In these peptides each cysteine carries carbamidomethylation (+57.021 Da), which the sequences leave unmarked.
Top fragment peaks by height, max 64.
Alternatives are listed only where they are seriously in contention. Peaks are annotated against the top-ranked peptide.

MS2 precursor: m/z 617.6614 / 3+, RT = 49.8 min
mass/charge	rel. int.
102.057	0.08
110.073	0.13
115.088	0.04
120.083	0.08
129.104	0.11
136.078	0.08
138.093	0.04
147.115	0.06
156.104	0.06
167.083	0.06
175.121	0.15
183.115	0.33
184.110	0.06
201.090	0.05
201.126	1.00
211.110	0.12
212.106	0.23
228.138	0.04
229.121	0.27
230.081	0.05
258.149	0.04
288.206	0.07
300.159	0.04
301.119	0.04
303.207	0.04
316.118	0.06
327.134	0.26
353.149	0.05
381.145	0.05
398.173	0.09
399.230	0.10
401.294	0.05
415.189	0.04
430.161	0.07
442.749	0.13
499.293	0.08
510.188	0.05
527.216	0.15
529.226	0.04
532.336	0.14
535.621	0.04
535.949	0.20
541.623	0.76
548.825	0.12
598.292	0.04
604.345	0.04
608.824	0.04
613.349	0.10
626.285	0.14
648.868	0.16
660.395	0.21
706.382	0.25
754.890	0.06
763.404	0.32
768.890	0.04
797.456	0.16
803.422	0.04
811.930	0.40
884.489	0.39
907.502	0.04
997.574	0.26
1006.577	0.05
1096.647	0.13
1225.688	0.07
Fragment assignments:
| m/z | ion |
|---|---|
| 175.121 | y1 +R |
| 288.206 | y2 +L |
| 401.294 | y3 +L |
| 532.336 | y4 +M |
| 660.395 | y5 +Q |
| 797.456 | y6 +H |
| 399.230 | y6++ |
| 884.489 | y7 +S |
| 442.749 | y7++ |
| 997.574 | y8 +I |
| 499.293 | y8++ |
| 1096.647 | y9 +V |
| 548.825 | y9++ |
| 1225.688 | y10 +E |
| 613.349 | y10++ |
| 648.868 | y11++ +A |
| 706.382 | y12++ +D |
| 763.404 | y13++ +N |
| 811.930 | y14++ +P |
| 541.623 | y14+++ |
| 229.121 | b2 +EV |
| 626.285 | b6 |
| 604.345 | y10-H2O++ |
| 754.890 | y13-NH3++ |
| 803.422 | y14-NH3++ |
| 211.110 | b2-H2O |
| 102.057 | a1 |
| 201.126 | a2 |
| 598.292 | a6 |
| 184.110 | internal PN-CO |
| 201.090 | internal AE |
| 212.106 | internal PN |
| 230.081 | internal ND |
| 300.159 | internal AEV |
| 301.119 | internal NDA |
| 316.118 | internal DAE |
| 327.134 | internal PND |
| 398.173 | internal PNDA |
| 415.189 | internal DAEV |
| 430.161 | internal NDAE |
| 527.216 | internal PNDAE |
| 110.073 | H immonium |
Possible sequences:
1. EVPNDAEVISHQMLLR - 99%
Modifications: none
Error: +14.4 ppm
Matched intensity: 82%
Bond coverage: 14 of 15

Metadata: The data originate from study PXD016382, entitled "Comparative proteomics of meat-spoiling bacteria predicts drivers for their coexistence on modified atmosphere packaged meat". Peptides were produced with trypsin as the protease. The fragmentation method was HCD, and the measurements were made on Q Exactive HF-X.